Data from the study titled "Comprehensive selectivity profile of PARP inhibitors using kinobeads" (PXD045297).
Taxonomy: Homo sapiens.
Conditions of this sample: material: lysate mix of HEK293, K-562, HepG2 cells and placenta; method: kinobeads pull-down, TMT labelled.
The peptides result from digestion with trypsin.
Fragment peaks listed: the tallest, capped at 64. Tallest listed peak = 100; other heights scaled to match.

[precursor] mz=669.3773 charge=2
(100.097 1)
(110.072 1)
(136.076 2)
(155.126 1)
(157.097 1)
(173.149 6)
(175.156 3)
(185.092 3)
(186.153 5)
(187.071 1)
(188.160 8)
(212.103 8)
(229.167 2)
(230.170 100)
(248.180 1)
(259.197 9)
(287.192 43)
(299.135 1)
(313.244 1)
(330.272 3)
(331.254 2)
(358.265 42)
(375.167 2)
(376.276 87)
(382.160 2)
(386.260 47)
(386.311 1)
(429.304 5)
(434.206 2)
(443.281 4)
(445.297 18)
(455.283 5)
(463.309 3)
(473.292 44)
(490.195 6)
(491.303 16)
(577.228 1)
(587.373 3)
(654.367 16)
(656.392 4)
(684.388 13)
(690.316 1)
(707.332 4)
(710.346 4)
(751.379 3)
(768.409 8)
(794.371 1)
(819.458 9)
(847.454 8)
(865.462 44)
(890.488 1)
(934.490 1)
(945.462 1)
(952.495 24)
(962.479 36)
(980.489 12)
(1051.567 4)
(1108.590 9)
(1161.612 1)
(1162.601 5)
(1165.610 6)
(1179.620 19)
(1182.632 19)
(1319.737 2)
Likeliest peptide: (tmt)-GVSPNYDK(tmt)
How sure: 99%
Close rivals: none found
Calculated monoisotopic mass: 1336.7393 Da
Mass error: +0.6 ppm
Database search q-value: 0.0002
Taxon: Homo sapiens
Neutral mass: 1336.740 Da
Peptide ends: one end was not made by the enzyme
Annotation: 376.276 y1+; 491.303 y2+; 654.367 y3+; 768.409 y4+; 865.462 y5+; 952.495 y6+; 1051.567 y7+; 287.192 b1+; 386.260 b2+; 473.292 b3+; 684.388 b5+; 847.454 b6+; 962.479 b7+; 751.379 y4-NH3+; 934.490 y6-H2O+; 455.283 b3-H2O+; 259.197 a1+; 358.265 a2+; 445.297 a3+; 656.392 a5+; 819.458 a6+; 157.097 int SP-CO; 185.092 int SP; 212.103 int PN; 299.135 int SPN; 375.167 int PNY; 490.195 int PNYD; 136.076 Imm-Y; 230.170 tag ion